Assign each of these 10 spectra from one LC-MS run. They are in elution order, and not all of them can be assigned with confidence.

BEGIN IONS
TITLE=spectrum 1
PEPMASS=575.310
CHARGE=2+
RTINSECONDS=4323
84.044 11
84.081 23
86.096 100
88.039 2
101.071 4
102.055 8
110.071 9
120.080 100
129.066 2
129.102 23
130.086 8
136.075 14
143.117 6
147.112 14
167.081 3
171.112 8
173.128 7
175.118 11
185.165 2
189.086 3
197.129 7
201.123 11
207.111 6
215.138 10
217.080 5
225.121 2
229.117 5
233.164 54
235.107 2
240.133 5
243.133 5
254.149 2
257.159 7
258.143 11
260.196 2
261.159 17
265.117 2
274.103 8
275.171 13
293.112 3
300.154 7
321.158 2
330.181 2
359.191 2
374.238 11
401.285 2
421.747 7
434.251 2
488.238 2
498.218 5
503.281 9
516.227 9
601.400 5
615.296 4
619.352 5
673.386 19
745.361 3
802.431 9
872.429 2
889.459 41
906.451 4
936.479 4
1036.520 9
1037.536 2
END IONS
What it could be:
#1 LFSEGLEVQK (very high)
Calculated monoisotopic mass: 1148.6077 Da
Matched intensity: 81%
Backbone bonds with an ion: 8 of 9
Species: Mytilus edulis
Peak annotations:
immonium E-H2O 84.044
immonium K-NH3 84.081
immonium L/I 86.096
immonium Q 101.071
immonium E 102.055
immonium F 120.080
y1-H2O 129.102
y1-NH3 130.086
GL-CO internal 143.117
y1 147.112
GL internal 171.112
SE-CO internal 189.086
EV-CO internal 201.123
FS-CO internal 207.111
LE-CO internal 215.138
SE internal 217.080
LE-H2O internal 225.121
EV internal 229.117
a2 233.164
FS internal 235.107
LE internal 243.133
y2-H2O 257.159
y2-NH3 258.143
b2 261.159
SEG internal 274.103
y2 275.171
EGL internal 300.154
b3-H2O 330.181
y3 374.238
y4 503.281
y6 673.386
y7 802.431
y8-NH3 872.429
y8 889.459
y9 1036.520

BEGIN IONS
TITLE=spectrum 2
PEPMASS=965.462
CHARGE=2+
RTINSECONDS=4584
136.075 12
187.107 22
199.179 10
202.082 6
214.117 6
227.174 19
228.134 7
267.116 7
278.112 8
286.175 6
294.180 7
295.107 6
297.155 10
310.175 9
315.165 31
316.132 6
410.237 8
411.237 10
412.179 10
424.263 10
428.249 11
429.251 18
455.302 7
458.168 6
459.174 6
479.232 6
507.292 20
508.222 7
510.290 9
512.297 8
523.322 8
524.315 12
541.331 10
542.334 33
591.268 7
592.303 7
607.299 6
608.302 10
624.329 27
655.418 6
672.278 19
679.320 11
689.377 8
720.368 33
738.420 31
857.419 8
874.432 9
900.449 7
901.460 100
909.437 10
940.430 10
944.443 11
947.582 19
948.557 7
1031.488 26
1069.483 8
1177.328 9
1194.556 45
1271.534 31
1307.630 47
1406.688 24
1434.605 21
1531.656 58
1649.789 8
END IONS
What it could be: no reliable match

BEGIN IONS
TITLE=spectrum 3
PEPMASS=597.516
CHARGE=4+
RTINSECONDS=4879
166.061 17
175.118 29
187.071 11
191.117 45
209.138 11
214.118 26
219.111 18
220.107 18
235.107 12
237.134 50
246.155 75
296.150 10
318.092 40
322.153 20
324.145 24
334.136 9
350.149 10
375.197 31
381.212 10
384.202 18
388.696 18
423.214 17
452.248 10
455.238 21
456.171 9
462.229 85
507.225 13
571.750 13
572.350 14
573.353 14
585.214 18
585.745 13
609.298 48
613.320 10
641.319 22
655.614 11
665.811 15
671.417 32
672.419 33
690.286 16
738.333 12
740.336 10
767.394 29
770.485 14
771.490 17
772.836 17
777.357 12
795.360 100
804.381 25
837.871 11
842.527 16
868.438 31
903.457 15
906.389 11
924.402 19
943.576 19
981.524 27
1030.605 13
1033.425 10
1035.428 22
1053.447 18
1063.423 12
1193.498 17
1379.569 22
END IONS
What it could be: none found

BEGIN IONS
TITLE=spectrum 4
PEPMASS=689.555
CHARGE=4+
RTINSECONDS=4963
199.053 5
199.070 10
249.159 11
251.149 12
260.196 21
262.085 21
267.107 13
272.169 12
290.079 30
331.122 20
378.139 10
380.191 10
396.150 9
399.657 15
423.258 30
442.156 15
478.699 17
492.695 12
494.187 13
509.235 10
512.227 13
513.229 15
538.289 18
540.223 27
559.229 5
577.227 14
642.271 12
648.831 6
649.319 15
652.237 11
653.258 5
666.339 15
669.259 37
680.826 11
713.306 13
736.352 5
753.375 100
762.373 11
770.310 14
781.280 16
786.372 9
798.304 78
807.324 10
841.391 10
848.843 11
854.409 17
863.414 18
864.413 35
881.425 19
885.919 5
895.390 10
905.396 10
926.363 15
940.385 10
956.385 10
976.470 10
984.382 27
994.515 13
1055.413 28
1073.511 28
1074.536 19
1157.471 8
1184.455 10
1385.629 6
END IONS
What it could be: no reliable match

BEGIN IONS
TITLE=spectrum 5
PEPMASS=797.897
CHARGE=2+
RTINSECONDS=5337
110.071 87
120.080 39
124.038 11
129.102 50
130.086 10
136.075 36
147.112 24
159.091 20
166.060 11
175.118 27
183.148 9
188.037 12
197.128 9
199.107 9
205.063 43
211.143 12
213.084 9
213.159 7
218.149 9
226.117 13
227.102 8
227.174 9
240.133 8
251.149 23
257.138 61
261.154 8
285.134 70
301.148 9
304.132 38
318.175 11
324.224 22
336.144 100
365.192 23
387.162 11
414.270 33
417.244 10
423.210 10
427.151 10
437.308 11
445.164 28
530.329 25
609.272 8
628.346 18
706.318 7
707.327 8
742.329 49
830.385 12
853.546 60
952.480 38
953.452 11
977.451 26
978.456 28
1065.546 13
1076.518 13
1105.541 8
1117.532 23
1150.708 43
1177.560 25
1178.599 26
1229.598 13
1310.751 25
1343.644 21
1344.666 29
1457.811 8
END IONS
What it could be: unidentified

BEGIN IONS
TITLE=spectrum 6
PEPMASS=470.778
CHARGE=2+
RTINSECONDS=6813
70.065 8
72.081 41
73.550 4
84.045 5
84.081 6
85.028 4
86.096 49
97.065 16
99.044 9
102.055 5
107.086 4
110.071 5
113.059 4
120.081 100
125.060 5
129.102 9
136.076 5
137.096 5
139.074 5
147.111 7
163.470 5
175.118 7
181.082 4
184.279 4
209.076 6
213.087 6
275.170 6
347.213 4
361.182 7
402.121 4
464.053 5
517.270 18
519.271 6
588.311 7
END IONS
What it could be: unassigned

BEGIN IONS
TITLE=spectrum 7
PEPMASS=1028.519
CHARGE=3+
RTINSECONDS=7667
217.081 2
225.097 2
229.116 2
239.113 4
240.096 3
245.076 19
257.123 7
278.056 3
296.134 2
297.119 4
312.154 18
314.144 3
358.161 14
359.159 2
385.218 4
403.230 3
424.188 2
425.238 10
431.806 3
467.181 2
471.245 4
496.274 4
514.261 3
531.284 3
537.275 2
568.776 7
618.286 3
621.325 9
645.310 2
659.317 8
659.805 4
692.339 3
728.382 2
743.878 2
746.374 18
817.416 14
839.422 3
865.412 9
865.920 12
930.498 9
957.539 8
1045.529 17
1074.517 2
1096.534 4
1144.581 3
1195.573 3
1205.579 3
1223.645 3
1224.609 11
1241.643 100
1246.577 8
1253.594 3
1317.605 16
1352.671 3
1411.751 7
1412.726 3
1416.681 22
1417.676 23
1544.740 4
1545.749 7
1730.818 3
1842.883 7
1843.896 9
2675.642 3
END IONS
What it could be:
#1 DELIM(ox)YLSHQAVQQGIPVDLASQQQQK (very high)
Calculated monoisotopic mass: 3082.5393 Da
Matched intensity: 83%
Backbone bonds with an ion: 18 of 26
Species: Mytilus edulis
Peak annotations:
a2 217.081
SH internal 225.097
DL internal 229.116
b2 245.076
QQ internal 257.123
PVD internal 312.154
QQG internal 314.144
b3 358.161
y3-H2O 385.218
y3 403.230
IM(ox)Y internal 424.188
IPVD internal 425.238
b4 471.245
PVDLA internal 496.274
y4-NH3 514.261
y4 531.284
LIM(ox)Y internal 537.275
b5 618.286
y11^2+ 621.325
b11^2+ 659.317
y6 746.374
y7 817.416
b15^2+ 865.412
b15^2+ 13C 865.920
y8 930.498
y9 1045.529
y10 1144.581
y11-H2O 1223.645
y11-NH3 1224.609
y11 1241.643
b10 1246.577
b11 1317.605
y13 1411.751
b12 1416.681
b12 13C 1417.676
b13 1544.740
b16 1842.883
b16 13C 1843.896

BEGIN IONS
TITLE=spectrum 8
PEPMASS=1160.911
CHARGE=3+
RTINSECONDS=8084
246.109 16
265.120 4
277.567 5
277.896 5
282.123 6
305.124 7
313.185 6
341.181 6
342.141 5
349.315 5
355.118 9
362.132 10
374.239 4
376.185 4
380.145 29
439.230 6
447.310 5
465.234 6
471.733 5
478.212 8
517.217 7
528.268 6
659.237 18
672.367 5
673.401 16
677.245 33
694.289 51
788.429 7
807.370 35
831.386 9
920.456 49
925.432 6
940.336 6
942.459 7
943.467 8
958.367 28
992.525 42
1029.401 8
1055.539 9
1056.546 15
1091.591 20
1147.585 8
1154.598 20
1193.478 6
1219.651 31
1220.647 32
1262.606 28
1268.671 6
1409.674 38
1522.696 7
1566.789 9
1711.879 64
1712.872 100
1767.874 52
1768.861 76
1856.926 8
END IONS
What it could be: unidentified

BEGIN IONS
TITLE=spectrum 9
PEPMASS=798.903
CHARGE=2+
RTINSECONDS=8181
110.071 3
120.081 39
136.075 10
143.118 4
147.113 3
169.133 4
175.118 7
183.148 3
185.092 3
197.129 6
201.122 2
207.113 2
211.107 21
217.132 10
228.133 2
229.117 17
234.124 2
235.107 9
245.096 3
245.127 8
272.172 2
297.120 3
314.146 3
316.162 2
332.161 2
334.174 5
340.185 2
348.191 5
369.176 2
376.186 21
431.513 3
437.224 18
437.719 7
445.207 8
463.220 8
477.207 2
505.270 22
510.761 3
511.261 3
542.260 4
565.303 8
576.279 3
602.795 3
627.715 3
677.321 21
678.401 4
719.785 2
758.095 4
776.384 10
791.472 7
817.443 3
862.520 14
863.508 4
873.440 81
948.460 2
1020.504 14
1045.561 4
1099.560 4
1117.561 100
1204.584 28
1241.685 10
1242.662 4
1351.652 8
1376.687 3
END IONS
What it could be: unidentified

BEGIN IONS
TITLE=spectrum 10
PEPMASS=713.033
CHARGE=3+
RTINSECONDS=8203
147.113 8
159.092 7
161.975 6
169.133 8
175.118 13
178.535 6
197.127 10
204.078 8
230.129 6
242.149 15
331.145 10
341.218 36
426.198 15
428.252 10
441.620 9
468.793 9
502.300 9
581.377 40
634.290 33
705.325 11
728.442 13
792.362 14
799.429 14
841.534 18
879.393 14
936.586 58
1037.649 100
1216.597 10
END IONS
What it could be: no peptide assigned

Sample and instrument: The biological material was derived from Mytilus edulis. Experimental condition: material: digestive gland mitochondria; extract: phosphoprotein enrichment; treatment: normoxic control. Proteolytic enzyme: trypsin. Instrument used: Q Exactive.